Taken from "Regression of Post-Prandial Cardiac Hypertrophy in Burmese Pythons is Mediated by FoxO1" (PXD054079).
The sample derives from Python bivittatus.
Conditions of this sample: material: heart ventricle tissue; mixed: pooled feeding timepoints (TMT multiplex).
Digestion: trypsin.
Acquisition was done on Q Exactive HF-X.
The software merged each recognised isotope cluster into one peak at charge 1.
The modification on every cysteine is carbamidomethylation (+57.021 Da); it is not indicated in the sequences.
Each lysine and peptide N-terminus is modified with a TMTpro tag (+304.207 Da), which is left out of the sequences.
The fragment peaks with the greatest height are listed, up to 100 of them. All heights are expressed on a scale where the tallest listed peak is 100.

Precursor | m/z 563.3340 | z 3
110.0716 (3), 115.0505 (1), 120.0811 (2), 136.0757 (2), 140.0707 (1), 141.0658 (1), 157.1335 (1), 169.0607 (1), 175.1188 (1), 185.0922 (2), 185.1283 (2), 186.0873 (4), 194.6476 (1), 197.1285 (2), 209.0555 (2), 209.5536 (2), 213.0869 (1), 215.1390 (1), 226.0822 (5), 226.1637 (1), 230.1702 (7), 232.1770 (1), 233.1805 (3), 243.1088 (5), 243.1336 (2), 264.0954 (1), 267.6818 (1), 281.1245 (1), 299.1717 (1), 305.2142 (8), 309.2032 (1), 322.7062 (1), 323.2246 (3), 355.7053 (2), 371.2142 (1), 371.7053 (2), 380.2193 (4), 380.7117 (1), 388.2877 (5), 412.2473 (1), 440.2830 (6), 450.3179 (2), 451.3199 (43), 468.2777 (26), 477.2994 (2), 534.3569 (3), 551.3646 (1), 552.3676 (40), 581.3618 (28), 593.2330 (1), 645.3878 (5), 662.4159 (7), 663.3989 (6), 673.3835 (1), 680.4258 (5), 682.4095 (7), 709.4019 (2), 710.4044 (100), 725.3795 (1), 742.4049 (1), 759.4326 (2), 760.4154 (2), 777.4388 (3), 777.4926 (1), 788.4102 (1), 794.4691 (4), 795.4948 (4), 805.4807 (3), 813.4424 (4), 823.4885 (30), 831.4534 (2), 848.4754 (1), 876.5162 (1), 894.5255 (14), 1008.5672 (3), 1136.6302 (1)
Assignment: YLELANQTK (confident, 99%)
Modifications: only the fixed ones
Chemical formula: C64[13C]14H128N14[15N]4O22
Monoisotopic mass: 1686.9802 Da
Mass error: +0.0 ppm
Explained intensity: 80%
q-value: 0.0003
Protein match: LOW QUALITY PROTEIN: coiled-coil domain-containing protein 141 (CCDC141, A0A9F2N2T5)
Residues: 502-510
Organism: Python bivittatus
Precursor neutral mass: 1686.980 Da
Order not fixed by the main ion series: none
Explained peaks: 710.40 [b3]; 451.32 [y1]; 552.37 [y2]; 823.49 [b4]; 581.36 [b2]; 468.28 [b1]; 894.53 [b5]; 305.21 [whole tag]; 682.41 [a3]; 662.42 [y3-H2O]; 663.40 [y3-NH3]; 440.28 [a1]; 680.43 [y3]; 243.11 [int. NQ]; 794.47 [y4]; 795.49 [a4]; 186.09 [int. AN]; 1008.57 [b6]; 805.48 [b4-H2O]; 777.44 [y4-NH3]; 534.36 [y2-H2O]; 185.13 [int. LA]; 136.08 [imm. Y]; 243.13 [int. LE]; 848.48 [y5-NH3]; 1136.63 [b7]; 157.13 [int. LA-CO]; 267.68 [y2-H2O^2]; 215.14 [int. LE-CO]; 299.17 [int. LAN]; 226.16 [y1^2]; 876.52 [b5-H2O]